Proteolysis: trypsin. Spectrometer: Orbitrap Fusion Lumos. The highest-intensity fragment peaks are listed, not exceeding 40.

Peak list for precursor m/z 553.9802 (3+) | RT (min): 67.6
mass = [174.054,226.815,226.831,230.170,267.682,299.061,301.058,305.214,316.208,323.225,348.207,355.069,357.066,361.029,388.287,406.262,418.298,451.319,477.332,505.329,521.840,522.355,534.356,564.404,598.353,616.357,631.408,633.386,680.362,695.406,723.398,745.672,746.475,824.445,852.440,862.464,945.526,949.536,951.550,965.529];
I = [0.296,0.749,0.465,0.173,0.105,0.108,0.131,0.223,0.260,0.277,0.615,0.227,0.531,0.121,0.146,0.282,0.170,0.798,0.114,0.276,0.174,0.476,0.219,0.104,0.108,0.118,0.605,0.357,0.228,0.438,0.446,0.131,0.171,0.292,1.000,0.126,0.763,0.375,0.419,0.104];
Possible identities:
  (+304.21)-TVW(+31.99)EIPM(+15.99)K(+304.21) (very likely, 90%)
Mods: a TMTpro tag on the N-terminus, dioxidation on W3, oxidation on M7 and a TMTpro tag on K8
Calculated monoisotopic mass: 1658.9199 Da
Intensity explained: 45%
Bonds covered: 7 of 7
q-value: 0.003
Protein: Ribonucleoside-diphosphate reductase (nrdA, Q6MLM3)
Location: 684-691
Organism: Bdellovibrio bacteriovorus
Neutral mass: 1658.919 Da
Peak labels: 451.319 [y1+]; 598.353 [y2+]; 695.406 [y3+]; 348.207 [y3++]; 406.262 [b1+]; 505.329 [b2+]; 723.398 [b3+]; 852.440 [b4+]; 965.529 [b5+]; 534.356 [y2-CH4SO+]; 631.408 [y3-CH4SO+]; 316.208 [y3-CH4SO++]; 477.332 [a2+]; 824.445 [a4+]; 305.214 [intact tag]